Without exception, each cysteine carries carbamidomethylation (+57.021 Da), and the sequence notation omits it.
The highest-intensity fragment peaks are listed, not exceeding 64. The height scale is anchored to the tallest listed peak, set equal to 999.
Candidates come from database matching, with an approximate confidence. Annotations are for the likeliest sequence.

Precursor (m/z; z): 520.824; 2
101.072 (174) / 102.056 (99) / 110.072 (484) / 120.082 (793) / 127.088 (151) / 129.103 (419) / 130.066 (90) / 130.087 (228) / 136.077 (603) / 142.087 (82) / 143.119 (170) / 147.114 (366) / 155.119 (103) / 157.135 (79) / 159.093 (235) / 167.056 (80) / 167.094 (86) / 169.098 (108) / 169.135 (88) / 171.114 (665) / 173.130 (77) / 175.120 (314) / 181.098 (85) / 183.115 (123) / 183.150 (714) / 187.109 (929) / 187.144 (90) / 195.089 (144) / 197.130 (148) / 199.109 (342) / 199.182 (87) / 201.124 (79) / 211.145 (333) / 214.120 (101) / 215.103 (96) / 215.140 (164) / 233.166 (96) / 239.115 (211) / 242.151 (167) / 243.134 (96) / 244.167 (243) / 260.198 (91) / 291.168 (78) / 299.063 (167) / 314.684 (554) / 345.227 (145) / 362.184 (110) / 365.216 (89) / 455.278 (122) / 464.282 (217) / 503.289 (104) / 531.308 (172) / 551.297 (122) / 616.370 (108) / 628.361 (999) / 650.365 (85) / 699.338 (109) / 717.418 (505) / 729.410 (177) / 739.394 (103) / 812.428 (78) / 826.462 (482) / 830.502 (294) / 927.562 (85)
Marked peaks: y1 = 147.114 | y2 = 260.198 | y4 = 503.289 | y5 = 616.370 | y6 = 717.418 | y7 = 830.502 | y8 = 927.562 | y8^2 = 464.282 | b2 = 211.145 | y1-H2O = 129.103 | y1-NH3 = 130.087 | y8-H2O^2 = 455.278 | a2 = 183.150 | Imm-Q = 101.072
Peptide matches:
#1 LPLTLDQLK (confidence 99%)
Theoretical neutral mass: 1039.6277 Da
Bonds covered: 7 of 8
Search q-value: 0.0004
Observed mass: 1039.633 Da

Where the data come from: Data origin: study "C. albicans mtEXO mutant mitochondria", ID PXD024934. The sample was prepared from Candida albicans. Experimental condition: material: isolated mitochondria; extract: FASP trypsin digest. Proteins were subjected to digestion with trypsin. Run on LTQ Orbitrap Elite, fragmented with HCD.